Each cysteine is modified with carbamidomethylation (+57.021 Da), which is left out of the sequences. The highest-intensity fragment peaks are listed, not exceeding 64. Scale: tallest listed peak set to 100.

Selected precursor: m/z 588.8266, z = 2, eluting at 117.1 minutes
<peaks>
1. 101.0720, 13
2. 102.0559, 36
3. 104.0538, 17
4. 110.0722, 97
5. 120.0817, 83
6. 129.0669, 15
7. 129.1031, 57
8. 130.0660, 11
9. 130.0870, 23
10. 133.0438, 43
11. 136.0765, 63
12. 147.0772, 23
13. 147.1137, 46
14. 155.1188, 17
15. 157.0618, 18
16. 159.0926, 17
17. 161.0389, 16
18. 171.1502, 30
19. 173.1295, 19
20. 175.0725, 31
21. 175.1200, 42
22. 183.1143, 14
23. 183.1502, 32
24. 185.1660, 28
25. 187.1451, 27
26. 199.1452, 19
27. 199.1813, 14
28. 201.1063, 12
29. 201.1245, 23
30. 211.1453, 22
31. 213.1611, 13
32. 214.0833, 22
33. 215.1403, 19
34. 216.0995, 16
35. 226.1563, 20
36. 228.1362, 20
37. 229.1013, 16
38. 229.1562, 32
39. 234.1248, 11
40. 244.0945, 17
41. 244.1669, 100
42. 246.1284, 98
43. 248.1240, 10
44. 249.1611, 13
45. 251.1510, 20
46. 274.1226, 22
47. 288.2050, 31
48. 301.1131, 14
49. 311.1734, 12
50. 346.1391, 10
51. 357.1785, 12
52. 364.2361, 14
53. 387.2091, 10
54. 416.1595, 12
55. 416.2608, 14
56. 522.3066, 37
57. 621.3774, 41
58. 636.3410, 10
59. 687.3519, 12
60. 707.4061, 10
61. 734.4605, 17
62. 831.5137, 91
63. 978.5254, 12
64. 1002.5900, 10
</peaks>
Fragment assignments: 175.1200 y1; 522.3066 y4; 621.3774 y5; 734.4605 y6; 831.5137 y7; 416.2608 y7++; 175.0725 b2; 346.1391 b4; 157.0618 b2-H2O; 214.0833 b3-H2O; 147.0772 a2; 120.0817 immonium F
Ranked matches:
  SSGNPLVSLFR, very high, 99%
Molecular formula: C52H85N15O16
Monoisotopic mass: 1175.6299 Da
Precursor mass error: +7.5 ppm
Share of listed intensity explained: 25%
Bond coverage: 6 of 10
Protein match: NADH-ubiquinone oxidoreductase subunit NUO2 (NUO2, Q5AEI1)
Residues: 34-44

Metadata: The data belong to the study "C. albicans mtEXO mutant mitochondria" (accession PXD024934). Source species: Candida albicans. The sample: material: isolated mitochondria; extract: FASP trypsin digest. Digest: trypsin. MS/MS on LTQ Orbitrap Elite, fragmentation by HCD.